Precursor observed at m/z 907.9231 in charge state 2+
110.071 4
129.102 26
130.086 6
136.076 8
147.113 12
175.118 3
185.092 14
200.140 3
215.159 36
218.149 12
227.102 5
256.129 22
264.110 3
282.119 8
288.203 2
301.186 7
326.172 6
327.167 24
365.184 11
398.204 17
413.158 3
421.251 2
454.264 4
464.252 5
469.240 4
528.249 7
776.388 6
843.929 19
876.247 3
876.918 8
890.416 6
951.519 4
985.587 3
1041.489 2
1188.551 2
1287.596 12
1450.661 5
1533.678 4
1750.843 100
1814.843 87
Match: [Acetyl]-AAAAAAGTREEM[Oxidation]VYM[Oxidation]AK (confidence 0.99)
Calculated monoisotopic mass: 1813.8339 Da
Error: -1.2 ppm
Neutral mass: 1813.832 Da
Residues the ladder does not order: A1-A2, G7-E11, M12-V13
Annotation: {"y1-18": 129.10, "y1-17": 130.09, "immonium Y": 136.08, "y1": 147.11, "b2": 185.09, "y2-18": 200.14, "y2": 218.15, "b3": 256.13, "y3-64": 301.19, "b4": 327.17, "y3": 365.18, "b5": 398.20, "y4-64": 464.25, "b6": 469.24, "y4": 528.25, "b11": 1041.49, "b13": 1287.60, "b14": 1450.66, "parent": 1814.84}

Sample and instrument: organism=Brachypodium distachyon. The sample: material: leaf; health: healthy; extract: co-immunoprecipitation eluate, in-gel trypsin digest. Digestion of the proteins employed trypsin. Measured on Q Exactive HF. Charge deconvolution was applied to those fragments whose charge was readable.